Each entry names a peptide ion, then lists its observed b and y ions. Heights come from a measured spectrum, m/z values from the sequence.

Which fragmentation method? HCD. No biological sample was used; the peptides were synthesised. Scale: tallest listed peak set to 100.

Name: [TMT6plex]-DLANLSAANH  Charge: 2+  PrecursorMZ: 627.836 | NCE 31
ion 156.0768: 100 <y1>
ion 270.1197: 35 <y2>
ion 341.1568: 13 <y3>
ion 345.1971: 12 <b1>
ion 412.1939: 7 <y4>
ion 458.2812: 8 <b2>
ion 499.2259: 4 <y5>
ion 529.3184: 11 <b3>
ion 612.3100: 1 <y6>
ion 643.3613: 29 <b4>
ion 726.3529: 1 <y7>
ion 756.4453: 19 <b5>
ion 843.4774: 18 <b6>
ion 914.5145: 16 <b7>
ion 985.5516: 23 <b8>
ion 1099.5945: 23 <b9>

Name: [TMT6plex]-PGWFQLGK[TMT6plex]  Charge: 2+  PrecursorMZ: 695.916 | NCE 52
ion 327.2230: 7 <b1>
ion 376.2757: 24 <y1>
ion 384.2444: 100 <b2>
ion 433.2972: 42 <y2>
ion 546.3813: 18 <y3>
ion 570.3237: 46 <b3>
ion 674.4398: 4 <y4>
ion 717.3922: 16 <b4>
ion 821.5082: 3 <y5>
ion 845.4507: 7 <b5>

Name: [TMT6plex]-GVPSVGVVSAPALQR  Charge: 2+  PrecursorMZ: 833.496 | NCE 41
ion 175.1190: 28 <y1>
ion 287.1917: 100 <b1>
ion 303.1775: 4 <y2>
ion 386.2601: 59 <b2>
ion 416.2616: 3 <y3>
ion 483.3128: 2 <b3>
ion 487.2987: 2 <y4>
ion 570.3448: 12 <b4>
ion 584.3515: 14 <y5>
ion 655.3886: 6 <y6>
ion 669.4133: 6 <b5>
ion 726.4348: 17 <b6>
ion 742.4206: 8 <y7>
ion 825.5032: 9 <b7>
ion 841.4890: 7 <y8>
ion 924.5716: 4 <b8>
ion 940.5574: 2 <y9>
ion 997.5789: 10 <y10>
ion 1011.6036: 3 <b9>
ion 1082.6407: 2 <b10>
ion 1096.6473: 4 <y11>
ion 1183.6793: 4 <y12>
ion 1250.7306: 2 <b12>
ion 1280.7321: 24 <y13>

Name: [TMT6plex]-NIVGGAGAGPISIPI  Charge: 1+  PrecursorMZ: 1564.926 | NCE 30
ion 229.1547: 4 <y2>
ion 344.2131: 28 <b1>
ion 457.2972: 53 <b2>
ion 556.3656: 76 <b3>
ion 613.3871: 26 <b4>
ion 670.4086: 30 <b5>
ion 696.4291: 3 <y7>
ion 741.4457: 77 <b6>
ion 798.4671: 55 <b7>
ion 869.5042: 98 <b8>
ion 926.5257: 89 <b9>
ion 1023.5784: 5 <b10>
ion 1136.6625: 53 <b11>
ion 1223.6946: 100 <b12>
ion 1336.7786: 60 <b13>

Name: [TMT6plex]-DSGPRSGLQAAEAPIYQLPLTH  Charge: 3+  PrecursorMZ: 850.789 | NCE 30
ion 156.0768: 77 <y1>
ion 257.1244: 57 <y2>
ion 345.1971: 11 <b1>
ion 370.2085: 4 <y3>
ion 371.7059: 2 <b5^2>
ion 432.2292: 2 <b2>
ion 467.2613: 92 <y4>
ion 489.2506: 2 <b3>
ion 500.2747: 1 <b8^2>
ion 541.3057: 5 <y9^2>
ion 564.3040: 6 <b9^2>
ion 576.8242: 2 <y10^2>
ion 580.3453: 11 <y5>
ion 599.8225: 8 <b10^2>
ion 635.3411: 11 <b11^2>
ion 699.8624: 48 <b12^2>
ion 708.4039: 2 <y6>
ion 735.3809: 87 <b13^2>
ion 783.9073: 19 <b14^2>
ion 829.4365: 1 <b6>
ion 840.4493: 95 <b15^2>
ion 871.4672: 4 <y7>
ion 921.9810: 47 <b16^2>
ion 986.0103: 100 <b17^2>
ion 999.5421: 2 <b8>
ion 1042.5524: 64 <b18^2>
ion 1081.6040: 6 <y9>
ion 1091.0787: 2 <b19^2>
ion 1103.5844: 2 <y21^2>
ion 1127.6007: 1 <b9>
ion 1147.6207: 7 <b20^2>
ion 1152.6411: 3 <y10>
ion 1198.1445: 8 <b21^2>
ion 1198.6378: 9 <b10>
ion 1269.6749: 1 <b11>
ion 1398.7175: 5 <b12>
ion 1469.7546: 10 <b13>
ion 1679.8914: 2 <b15>

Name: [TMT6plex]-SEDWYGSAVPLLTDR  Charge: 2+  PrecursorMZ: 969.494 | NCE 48
ion 175.1190: 62 <y1>
ion 290.1459: 5 <y2>
ion 317.2022: 20 <b1>
ion 391.1936: 5 <y3>
ion 446.2448: 20 <b2>
ion 504.2776: 3 <y4>
ion 561.2718: 100 <b3>
ion 617.3617: 2 <y5>
ion 714.4145: 10 <y6>
ion 747.3511: 29 <b4>
ion 813.4828: 2 <y7>
ion 884.5200: 2 <y8>
ion 910.4144: 7 <b5>
ion 967.4359: 10 <b6>
ion 1028.5735: 2 <y10>
ion 1054.4679: 9 <b7>
ion 1125.5050: 4 <b8>
ion 1377.7162: 2 <y12>

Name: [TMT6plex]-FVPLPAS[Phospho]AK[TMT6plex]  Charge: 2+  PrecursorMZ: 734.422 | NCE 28
ion 376.2757: 11 <y1>
ion 377.2386: 36 <b1>
ion 391.7042: 2 <y5^2>
ion 447.3128: 25 <y2>
ion 476.3070: 100 <b2>
ion 496.7726: 1 <y7^2>
ion 546.3068: 3 <y8^2>
ion 573.3598: 3 <b3>
ion 614.3112: 2 <y3>
ion 686.4438: 33 <b4>
ion 782.4011: 7 <y5>
ion 854.5338: 2 <b6>
ion 992.5379: 13 <y7>
ion 1091.6063: 2 <y8>

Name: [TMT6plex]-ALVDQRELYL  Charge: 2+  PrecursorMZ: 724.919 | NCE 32
ion 295.1652: 8 <y2>
ion 301.2073: 15 <b1>
ion 414.2914: 11 <b2>
ion 456.7769: 9 <b6^2>
ion 513.3598: 10 <b3>
ion 521.2982: 8 <b7^2>
ion 577.8402: 12 <b8^2>
ion 628.3867: 100 <b4>
ion 659.3718: 23 <b9^2>
ion 693.3930: 4 <y5>
ion 756.4453: 3 <b5>
ion 821.4516: 73 <y6>
ion 936.4785: 3 <y7>
ion 1035.5470: 4 <y8>
ion 1148.6310: 6 <y9>

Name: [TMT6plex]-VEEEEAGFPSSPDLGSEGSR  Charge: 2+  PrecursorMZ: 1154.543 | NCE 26
ion 175.1190: 7 <y1>
ion 262.1510: 3 <y2>
ion 319.1725: 26 <y3>
ion 329.2386: 25 <b1>
ion 448.2150: 4 <y4>
ion 458.2812: 22 <b2>
ion 535.2471: 4 <y5>
ion 587.3238: 23 <b3>
ion 592.2686: 14 <y6>
ion 705.3526: 100 <y7>
ion 716.3664: 19 <b4>
ion 845.4090: 38 <b5>
ion 916.4461: 34 <b6>
ion 917.4323: 30 <y9>
ion 973.4676: 22 <b7>
ion 1004.4644: 9 <y10>
ion 1091.4963: 5 <y11>
ion 1120.5360: 100 <b8>
ion 1188.5491: 78 <y12>
ion 1304.6207: 6 <b10>
ion 1335.6176: 9 <y13>
ion 1391.6528: 8 <b11>
ion 1392.6390: 18 <y14>
ion 1463.6761: 7 <y15>
ion 1603.7325: 12 <b13>

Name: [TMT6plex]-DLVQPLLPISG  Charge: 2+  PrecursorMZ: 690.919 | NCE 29
ion 163.0713: 3 <y2>
ion 276.1554: 2 <y3>
ion 345.1971: 2 <b1>
ion 373.2082: 88 <y4>
ion 458.2812: 4 <b2>
ion 486.2922: 7 <y5>
ion 557.3496: 15 <b3>
ion 685.4082: 64 <b4>
ion 696.4291: 4 <y7>
ion 782.4610: 2 <b5>
ion 895.5450: 44 <b6>
ion 1008.6291: 100 <b7>

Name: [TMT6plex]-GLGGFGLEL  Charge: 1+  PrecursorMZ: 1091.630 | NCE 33
ion 261.1445: 2 <y2>
ion 287.1917: 51 <b1>
ion 400.2757: 81 <b2>
ion 457.2972: 54 <b3>
ion 514.3187: 74 <b4>
ion 578.3184: 1 <y5>
ion 661.3871: 72 <b5>
ion 692.3614: 1 <y7>
ion 718.4086: 100 <b6>
ion 805.4454: 3 <y8>
ion 831.4926: 77 <b7>
ion 960.5352: 87 <b8>

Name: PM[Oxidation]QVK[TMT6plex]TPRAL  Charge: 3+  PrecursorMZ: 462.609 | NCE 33
ion 132.1019: 3 <y1>
ion 203.1390: 1 <y2>
ion 245.0954: 20 <b2>
ion 373.1540: 5 <b3>
ion 415.2438: 6 <b5^2>
ion 456.2929: 13 <y4>
ion 457.8029: 30 <y6^2>
ion 465.7676: 2 <b6^2>
ion 472.2224: 2 <b4>
ion 507.3371: 27 <y7^2>
ion 557.3406: 10 <y5>
ion 571.3664: 100 <y8^2>
ion 627.8632: 3 <b9^2>
ion 644.8841: 46 <y9^2>